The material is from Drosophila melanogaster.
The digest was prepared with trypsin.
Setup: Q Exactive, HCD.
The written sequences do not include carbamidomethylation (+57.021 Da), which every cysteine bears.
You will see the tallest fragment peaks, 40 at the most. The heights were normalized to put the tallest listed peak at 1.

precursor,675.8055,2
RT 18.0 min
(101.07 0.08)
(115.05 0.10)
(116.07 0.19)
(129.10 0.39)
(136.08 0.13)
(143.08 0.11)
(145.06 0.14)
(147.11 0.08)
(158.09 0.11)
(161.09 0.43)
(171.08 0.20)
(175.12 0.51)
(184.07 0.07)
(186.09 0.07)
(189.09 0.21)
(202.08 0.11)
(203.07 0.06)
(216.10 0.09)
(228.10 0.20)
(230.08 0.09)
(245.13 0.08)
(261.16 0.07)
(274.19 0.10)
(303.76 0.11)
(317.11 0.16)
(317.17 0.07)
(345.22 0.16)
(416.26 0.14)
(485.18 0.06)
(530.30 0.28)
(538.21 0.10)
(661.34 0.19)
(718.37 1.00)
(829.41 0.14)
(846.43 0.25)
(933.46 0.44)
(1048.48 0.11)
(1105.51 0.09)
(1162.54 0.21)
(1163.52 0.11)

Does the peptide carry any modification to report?
None.

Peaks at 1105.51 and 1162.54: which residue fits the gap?
Observed difference: 57.03. Matching residue: glycine (G). Residue mass: 57.02.

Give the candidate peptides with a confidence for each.
TSGGDSQGMNAAVR
Match confidence: 99%

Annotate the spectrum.
101.07: immonium Q
115.05: int(GG)
143.08: int(AA)
145.06: int(SG)
158.09: y1-NH3
161.09: a2
171.08: b2-H2O
175.12: y1
184.07: int(SGG-H2O)
186.09: int(QG)
189.09: b2
202.08: int(SGG)
203.07: int(DS)
216.10: int(SQ)
228.10: b3-H2O
230.08: int(GGD)
274.19: y2
345.22: y3
416.26: y4
530.30: y5
661.34: y6
718.37: y7
829.41: y8-NH3
846.43: y8
933.46: y9
1048.48: y10
1105.51: y11
1162.54: y12

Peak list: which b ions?
b2.

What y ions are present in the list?
y1, y2, y3, y4, y5, y6, y7, y8, y9, y10, y11 and y12.

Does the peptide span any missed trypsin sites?
No, none.